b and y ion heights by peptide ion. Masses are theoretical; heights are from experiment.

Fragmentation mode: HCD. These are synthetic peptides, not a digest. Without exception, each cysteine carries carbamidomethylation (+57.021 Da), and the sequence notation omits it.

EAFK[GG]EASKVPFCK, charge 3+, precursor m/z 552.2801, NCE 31
147.11 ... 5 = y1
201.09 ... 6 = b2
276.14 ... 15 = y4^2
307.14 ... 20 = y2
325.67 ... 3 = y5^2
389.72 ... 2 = y6^2
433.23 ... 3 = y7^2
454.21 ... 7 = y3
468.75 ... 6 = y8^2
533.27 ... 14 = y9^2
551.26 ... 100 = y4
590.29 ... 3 = b4
650.33 ... 14 = y5
654.34 ... 16 = y10^2
727.88 ... 21 = y11^2
763.40 ... 7 = y12^2
778.43 ... 3 = y6
865.46 ... 5 = y7
936.50 ... 4 = y8
1065.54 ... 4 = y9

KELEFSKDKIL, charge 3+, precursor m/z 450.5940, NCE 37
132.10 ... 100 = y1
245.19 ... 18 = y2
258.14 ... 18 = b2
371.23 ... 13 = b3
373.28 ... 13 = y3
488.31 ... 18 = y4
500.27 ... 21 = b4
553.30 ... 8 = b9^2
616.40 ... 13 = y5
703.43 ... 21 = y6
734.37 ... 8 = b6
850.50 ... 8 = y7
862.47 ... 11 = b7
977.49 ... 32 = b8
979.55 ... 11 = y8

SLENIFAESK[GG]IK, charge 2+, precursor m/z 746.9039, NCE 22
147.11 ... 9 = y1
201.12 ... 9 = b2
260.20 ... 3 = y2
330.17 ... 6 = b3
444.21 ... 18 = b4
502.33 ... 4 = y3
557.29 ... 32 = b5
582.32 ... 7 = y9^2
589.37 ... 14 = y4
646.85 ... 23 = y10^2
703.39 ... 2 = y11^2
704.36 ... 11 = b6
718.41 ... 24 = y5
775.40 ... 7 = b7
789.45 ... 36 = y6
904.44 ... 6 = b8
936.51 ... 100 = y7
1049.60 ... 12 = y8
1163.64 ... 18 = y9
1292.68 ... 5 = y10
1346.70 ... 10 = b11

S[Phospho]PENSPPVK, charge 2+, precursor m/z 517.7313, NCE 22
147.11 ... 40 = y1
246.18 ... 3 = y2
265.06 ... 18 = b2
343.23 ... 11 = y3
385.71 ... 4 = y7^2
394.10 ... 18 = b3
434.23 ... 100 = y8^2
440.29 ... 63 = y4
508.14 ... 14 = b4
527.32 ... 41 = y5
595.18 ... 17 = b5
641.36 ... 93 = y6
770.40 ... 30 = y7
867.46 ... 9 = y8
888.35 ... 11 = b8

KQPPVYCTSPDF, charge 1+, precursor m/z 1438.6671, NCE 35
257.16 ... 2 = b2
354.21 ... 3 = b3
378.17 ... 15 = y3
465.20 ... 5 = y4
550.33 ... 7 = b5
566.25 ... 1 = y5
713.40 ... 8 = b6
726.28 ... 2 = y6
873.43 ... 5 = b7
889.34 ... 5 = y7
974.48 ... 4 = b8
1061.51 ... 8 = b9
1085.46 ... 6 = y9
1182.51 ... 100 = y10
1273.59 ... 2 = b11

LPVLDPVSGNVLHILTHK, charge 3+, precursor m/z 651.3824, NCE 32
147.11 ... 9 = y1
211.14 ... 36 = b2
284.17 ... 10 = y2
310.21 ... 36 = b3
374.73 ... 7 = y6^2
385.22 ... 10 = y3
423.30 ... 8 = b4
431.27 ... 3 = y7^2
498.30 ... 14 = y4
538.32 ... 23 = b5
566.34 ... 3 = y10^2
609.85 ... 18 = y11^2
611.39 ... 12 = y5
635.38 ... 4 = b6
659.39 ... 6 = y12^2
671.38 ... 3 = b13^2
707.91 ... 100 = y13^2
727.92 ... 2 = b14^2
734.44 ... 3 = b7
748.45 ... 23 = y6
765.43 ... 31 = y14^2
821.48 ... 1 = b8
821.97 ... 31 = y15^2
861.53 ... 15 = y7
871.50 ... 15 = y16^2
878.50 ... 1 = b9
920.03 ... 4 = y17^2
960.60 ... 3 = y8
992.54 ... 5 = b10
1074.64 ... 3 = y9
1091.61 ... 4 = b11
1131.66 ... 9 = y10
1204.69 ... 2 = b12
1218.70 ... 17 = y11
1317.76 ... 2 = y12
1414.82 ... 4 = y13
1529.84 ... 1 = y14

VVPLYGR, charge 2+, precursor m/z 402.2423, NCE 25
199.14 ... 11 = b2
303.17 ... 100 = y5^2
395.20 ... 17 = y3
508.29 ... 10 = y4
605.34 ... 60 = y5

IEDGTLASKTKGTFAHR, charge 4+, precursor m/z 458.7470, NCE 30
175.12 ... 24 = y1
243.13 ... 29 = b2
265.65 ... 4 = y4^2
312.18 ... 9 = y2
316.17 ... 3 = y5^2
344.68 ... 6 = y6^2
358.16 ... 2 = b3
378.21 ... 3 = y10^3
383.21 ... 17 = y3
401.89 ... 6 = y11^3
408.73 ... 6 = y7^2
439.59 ... 16 = y12^3
458.24 ... 16 = b9^2
459.25 ... 28 = y8^2
473.27 ... 10 = y13^3
492.28 ... 22 = y14^3
516.23 ... 2 = b5
523.30 ... 14 = y9^2
530.28 ... 16 = y4
530.62 ... 43 = y15^3
553.29 ... 2 = b16^3
566.81 ... 54 = y10^2
573.63 ... 24 = y16^3
602.33 ... 100 = y11^2
631.33 ... 7 = y5
658.88 ... 49 = y12^2
688.35 ... 30 = y6
709.40 ... 10 = y13^2
737.91 ... 21 = y14^2
795.42 ... 8 = y15^2
816.45 ... 7 = y7
917.50 ... 10 = y8
1045.59 ... 1 = y9